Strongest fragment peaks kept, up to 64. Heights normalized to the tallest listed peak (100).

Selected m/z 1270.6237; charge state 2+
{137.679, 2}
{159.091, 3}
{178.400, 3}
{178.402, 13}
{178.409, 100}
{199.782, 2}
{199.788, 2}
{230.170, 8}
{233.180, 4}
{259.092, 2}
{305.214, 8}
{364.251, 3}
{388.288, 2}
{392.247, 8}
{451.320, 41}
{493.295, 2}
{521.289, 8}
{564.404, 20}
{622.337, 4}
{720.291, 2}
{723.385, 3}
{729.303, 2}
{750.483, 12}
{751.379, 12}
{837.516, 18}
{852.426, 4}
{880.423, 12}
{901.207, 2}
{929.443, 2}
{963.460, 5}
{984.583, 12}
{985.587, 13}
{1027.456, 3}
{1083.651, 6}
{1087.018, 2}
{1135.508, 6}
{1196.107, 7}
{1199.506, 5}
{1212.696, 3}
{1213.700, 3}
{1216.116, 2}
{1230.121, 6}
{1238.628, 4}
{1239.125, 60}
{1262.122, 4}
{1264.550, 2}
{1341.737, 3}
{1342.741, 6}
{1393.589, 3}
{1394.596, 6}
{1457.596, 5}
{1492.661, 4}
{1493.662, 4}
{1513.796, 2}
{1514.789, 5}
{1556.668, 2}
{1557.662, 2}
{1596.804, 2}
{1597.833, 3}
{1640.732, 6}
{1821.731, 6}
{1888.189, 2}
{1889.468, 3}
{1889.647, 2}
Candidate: [+304.2071]-SETEEM[+15.9949]GDEEVFSWLK[+304.2071]
Assignment confidence: very high
Theoretical neutral mass: 2539.2285 Da
Precursor error: +1.7 ppm
Cleavages seen: 14 of 15
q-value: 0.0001
Species: Homo sapiens
Order taken from the database: G7-D8
Assigned peaks:
y1	451.320
y2	564.404
y4	837.516
y5 iso1	985.587
b4	751.379
y5	984.583
y3	750.483
b5	880.423
b1	392.247
whole tag	305.214
b2	521.289
y6	1083.651
b8-CH4SO	1135.508
b6-CH4SO	963.460
b8	1199.506
b10	1457.596
b3	622.337
p-CH4SO^2	1238.628
b11-CH4SO iso1	1493.662
b11-CH4SO	1492.661
a5	852.426
y7 iso1	1213.700
a4	723.385
b6	1027.456
b10-CH4SO	1393.589
imm. W	159.091
y7	1212.696
a1	364.251
y8	1341.737
b11 iso1	1557.662
a2	493.295
b11	1556.668
b9-CH4SO	1264.550
y10	1513.796

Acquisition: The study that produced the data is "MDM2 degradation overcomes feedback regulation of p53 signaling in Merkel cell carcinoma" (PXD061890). The sample analysed here came from Homo sapiens. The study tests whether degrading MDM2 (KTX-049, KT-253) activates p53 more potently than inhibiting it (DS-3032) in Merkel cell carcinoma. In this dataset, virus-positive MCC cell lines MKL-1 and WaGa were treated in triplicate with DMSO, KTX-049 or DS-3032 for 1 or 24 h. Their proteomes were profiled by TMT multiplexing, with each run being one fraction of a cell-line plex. Proteolysis was carried out with trypsin. Instrument: Orbitrap Fusion Lumos; fragmentation: HCD.